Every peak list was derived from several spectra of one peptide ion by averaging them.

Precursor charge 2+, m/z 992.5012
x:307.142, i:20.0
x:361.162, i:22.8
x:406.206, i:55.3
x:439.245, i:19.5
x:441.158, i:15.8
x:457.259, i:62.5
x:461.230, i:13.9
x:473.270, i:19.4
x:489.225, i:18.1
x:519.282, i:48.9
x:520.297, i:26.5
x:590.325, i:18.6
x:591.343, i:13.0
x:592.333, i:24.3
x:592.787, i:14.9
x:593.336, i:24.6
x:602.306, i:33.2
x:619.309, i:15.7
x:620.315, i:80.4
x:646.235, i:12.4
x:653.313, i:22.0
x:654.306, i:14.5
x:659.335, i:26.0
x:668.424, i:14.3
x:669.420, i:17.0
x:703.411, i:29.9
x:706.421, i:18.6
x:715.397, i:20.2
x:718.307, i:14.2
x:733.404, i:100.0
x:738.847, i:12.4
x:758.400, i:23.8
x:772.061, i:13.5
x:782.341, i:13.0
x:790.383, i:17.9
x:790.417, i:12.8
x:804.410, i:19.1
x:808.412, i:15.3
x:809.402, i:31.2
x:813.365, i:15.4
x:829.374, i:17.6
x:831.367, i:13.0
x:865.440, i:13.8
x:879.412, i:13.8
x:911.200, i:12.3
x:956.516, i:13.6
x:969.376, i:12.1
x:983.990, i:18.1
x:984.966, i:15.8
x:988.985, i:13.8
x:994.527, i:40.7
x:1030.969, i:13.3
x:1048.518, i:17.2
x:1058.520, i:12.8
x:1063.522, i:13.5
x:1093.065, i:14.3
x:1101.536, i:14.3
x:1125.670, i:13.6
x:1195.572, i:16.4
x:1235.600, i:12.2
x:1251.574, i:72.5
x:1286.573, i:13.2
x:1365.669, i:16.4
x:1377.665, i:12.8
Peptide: LLTEYLGMDNMLALVC[Carbamidomethyl]K
How sure: 0.99
Molecular formula: C87H146N20O26S3
Backbone bonds with an ion: 11 of 16
Residues whose order the peaks leave open: T3-E4, D9-M11, C16-K17
Peak identities:
733.404  b6
620.315  b5
1251.574  y11
457.259  b4
406.206  y3
519.282  y4
602.306  b5-H2O
703.411  y6
592.333  a5
715.397  b6-H2O
307.142  y2
439.245  b4-H2O
590.325  y5
983.990  prec-NH3++
879.412  y15++
1063.522  y9
790.417  b7
1377.665  b12-NH3

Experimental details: Organism(s): Zea mays. Fragmentation: CID.